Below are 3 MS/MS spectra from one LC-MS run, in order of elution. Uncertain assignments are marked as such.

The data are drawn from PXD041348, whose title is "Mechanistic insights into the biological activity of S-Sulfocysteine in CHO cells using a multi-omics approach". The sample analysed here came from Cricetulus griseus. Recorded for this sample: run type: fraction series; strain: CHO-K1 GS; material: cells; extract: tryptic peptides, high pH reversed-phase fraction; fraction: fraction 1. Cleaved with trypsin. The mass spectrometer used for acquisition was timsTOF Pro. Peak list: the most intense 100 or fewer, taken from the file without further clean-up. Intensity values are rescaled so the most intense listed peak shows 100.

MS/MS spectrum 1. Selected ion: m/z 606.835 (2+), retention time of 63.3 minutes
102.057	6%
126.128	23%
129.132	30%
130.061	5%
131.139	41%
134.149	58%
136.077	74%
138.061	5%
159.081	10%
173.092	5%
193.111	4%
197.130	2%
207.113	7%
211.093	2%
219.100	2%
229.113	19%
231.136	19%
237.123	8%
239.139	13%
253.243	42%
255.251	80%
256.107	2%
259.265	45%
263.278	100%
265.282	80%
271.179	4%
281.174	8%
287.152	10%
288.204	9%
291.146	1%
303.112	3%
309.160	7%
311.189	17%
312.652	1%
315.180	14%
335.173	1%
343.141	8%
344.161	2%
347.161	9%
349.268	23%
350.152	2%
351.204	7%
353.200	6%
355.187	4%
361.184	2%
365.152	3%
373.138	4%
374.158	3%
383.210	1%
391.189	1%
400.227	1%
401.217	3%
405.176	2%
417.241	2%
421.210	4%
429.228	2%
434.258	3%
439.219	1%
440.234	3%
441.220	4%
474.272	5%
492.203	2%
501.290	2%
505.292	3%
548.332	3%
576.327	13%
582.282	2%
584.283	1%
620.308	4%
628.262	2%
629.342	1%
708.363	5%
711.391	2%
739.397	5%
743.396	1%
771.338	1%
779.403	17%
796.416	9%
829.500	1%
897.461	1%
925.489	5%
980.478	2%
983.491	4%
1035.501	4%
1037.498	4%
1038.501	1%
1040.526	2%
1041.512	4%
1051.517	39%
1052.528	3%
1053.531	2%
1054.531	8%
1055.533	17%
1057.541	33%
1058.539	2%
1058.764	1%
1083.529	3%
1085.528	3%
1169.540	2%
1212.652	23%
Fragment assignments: immonium Y 136.077 | tag reporter 134.149 | tag reporter 131.139 | tag reporter 129.132 | tag reporter 126.128 | precursor 1212.652 | y(7) 779.403 | b(3) 576.327 | b(5) 796.416 | y(2) 288.204 | y(6) 708.363 | y(4) 474.272 | b(4) 739.397 | y(5)-NH3 620.308 | y(2)-NH3 271.179 | a(3) 548.332 | b(2) 505.292 | b(1) 434.258 | y(3) 417.241 | y(3)-NH3 400.227
Possible peptides:
- [+304.2071]-EAAYGELR: low

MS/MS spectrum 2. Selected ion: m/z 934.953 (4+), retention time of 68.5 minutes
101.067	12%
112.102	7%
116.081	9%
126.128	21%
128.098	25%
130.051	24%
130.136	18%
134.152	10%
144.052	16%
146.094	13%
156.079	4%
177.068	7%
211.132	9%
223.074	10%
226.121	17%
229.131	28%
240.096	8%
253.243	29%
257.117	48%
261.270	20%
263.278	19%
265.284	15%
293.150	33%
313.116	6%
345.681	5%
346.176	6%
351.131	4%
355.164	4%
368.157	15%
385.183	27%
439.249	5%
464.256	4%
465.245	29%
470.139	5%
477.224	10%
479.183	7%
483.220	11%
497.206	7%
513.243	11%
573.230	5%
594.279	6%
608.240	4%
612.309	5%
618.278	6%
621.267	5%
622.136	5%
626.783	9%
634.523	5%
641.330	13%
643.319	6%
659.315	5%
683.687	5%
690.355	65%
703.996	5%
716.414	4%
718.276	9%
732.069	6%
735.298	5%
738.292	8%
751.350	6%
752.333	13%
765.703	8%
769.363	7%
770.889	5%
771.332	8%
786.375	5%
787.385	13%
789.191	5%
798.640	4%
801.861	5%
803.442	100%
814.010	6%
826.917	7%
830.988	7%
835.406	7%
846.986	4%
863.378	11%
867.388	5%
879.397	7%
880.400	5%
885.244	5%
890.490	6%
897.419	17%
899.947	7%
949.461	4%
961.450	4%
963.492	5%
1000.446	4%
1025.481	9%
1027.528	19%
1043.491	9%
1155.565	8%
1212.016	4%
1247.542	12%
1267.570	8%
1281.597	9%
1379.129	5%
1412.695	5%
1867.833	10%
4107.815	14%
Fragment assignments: b(4) 803.442 | b(3) 690.355 | b(1) 465.245 | y(3)-H2O 385.183 | tag reporter 126.128 | tag reporter 130.136 | y(6) 787.385 | PQEQ internal 483.220 | y(4)-H2O 513.243 | tag reporter 134.152 | y(8) 1043.491 | y(5) 659.315 | PQE internal 355.164
Possible peptides:
- [+304.2071]-C[+57.0215]PQLPQEQQQQQQQQQQQQQQQQQQQQ: low

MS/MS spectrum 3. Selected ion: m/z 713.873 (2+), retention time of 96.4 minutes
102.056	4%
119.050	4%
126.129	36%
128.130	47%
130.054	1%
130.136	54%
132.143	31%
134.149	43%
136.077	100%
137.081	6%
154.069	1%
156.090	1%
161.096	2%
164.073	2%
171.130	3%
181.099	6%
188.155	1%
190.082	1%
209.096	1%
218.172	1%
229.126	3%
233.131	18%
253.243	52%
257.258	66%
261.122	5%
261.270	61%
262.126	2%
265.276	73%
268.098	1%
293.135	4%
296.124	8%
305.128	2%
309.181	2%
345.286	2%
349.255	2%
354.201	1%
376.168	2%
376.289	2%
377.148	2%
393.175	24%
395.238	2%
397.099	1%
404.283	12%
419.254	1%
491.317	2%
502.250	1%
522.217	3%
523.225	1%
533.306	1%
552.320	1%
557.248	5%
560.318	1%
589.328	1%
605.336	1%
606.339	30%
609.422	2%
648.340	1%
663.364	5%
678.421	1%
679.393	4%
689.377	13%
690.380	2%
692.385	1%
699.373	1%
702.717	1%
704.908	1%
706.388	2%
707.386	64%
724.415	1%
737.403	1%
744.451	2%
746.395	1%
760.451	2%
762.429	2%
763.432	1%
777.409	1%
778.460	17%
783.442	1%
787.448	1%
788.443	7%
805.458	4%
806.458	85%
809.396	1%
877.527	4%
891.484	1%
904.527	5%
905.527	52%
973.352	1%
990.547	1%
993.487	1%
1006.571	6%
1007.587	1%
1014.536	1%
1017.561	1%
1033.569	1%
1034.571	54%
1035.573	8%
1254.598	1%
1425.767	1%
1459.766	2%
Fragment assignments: immonium Y 136.077 | b(5) 806.458 | b(4) 707.386 | tag reporter 130.136 | b(7) 1034.571 | b(6) 905.527 | tag reporter 128.130 | tag reporter 134.149 | tag reporter 126.129 | tag reporter 132.143 | b(3) 606.339 | y(3) 393.175 | a(5) 778.460 | b(4)-H2O 689.377 | b(1) 404.283 | b(7) M+1 1035.573 | y(2) 296.124 | b(5)-H2O 788.443 | immonium Y M+1 137.081 | a(7) 1006.571 | PY internal 261.122 | a(6) 877.527 | immonium E 102.056 | a(4) 679.393 | y(4) 522.217 | b(2) 491.317 | b(4)-H2O M+1 690.380 | a(1) 376.289 | y(4) M+1 523.225
Possible peptides:
- [+304.2071]-VSDTVVEPYN: very high
Mods: a TMTpro tag on the N-terminus; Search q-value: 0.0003; Termini: one end was not made by the enzyme